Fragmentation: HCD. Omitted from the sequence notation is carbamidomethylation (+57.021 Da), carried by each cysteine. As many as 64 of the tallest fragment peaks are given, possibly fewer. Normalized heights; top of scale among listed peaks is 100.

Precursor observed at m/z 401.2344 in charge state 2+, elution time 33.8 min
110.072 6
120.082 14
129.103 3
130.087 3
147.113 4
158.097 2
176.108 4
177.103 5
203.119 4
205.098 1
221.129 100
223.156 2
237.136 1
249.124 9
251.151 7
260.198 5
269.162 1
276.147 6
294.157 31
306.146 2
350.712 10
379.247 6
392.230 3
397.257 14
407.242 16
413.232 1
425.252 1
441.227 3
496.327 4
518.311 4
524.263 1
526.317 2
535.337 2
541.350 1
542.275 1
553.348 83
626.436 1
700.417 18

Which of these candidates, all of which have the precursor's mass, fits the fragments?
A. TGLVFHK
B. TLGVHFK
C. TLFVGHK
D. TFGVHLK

Candidate D, TFGVHLK. Count the b and y ions that match: 3 for A, 3 for B, 3 for C and 10 for D.

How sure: firm
Matched peaks:
mz,ion
110.072,imm. H
120.082,imm. F
129.103,y1-H2O
130.087,y1-NH3
147.113,y1
177.103,int. FG-CO
205.098,int. FG
221.129,a2
223.156,int. HL-CO
237.136,int. VH
249.124,b2
251.151,int. HL
260.198,y2
294.157,int. GVH
306.146,b3
350.712,y6 2+
379.247,y3-H2O
392.230,p-H2O 2+
397.257,y3
407.242,int. GVHL
441.227,int. FGVH
496.327,y4
524.263,b5-H2O
542.275,b5
553.348,y5
700.417,y6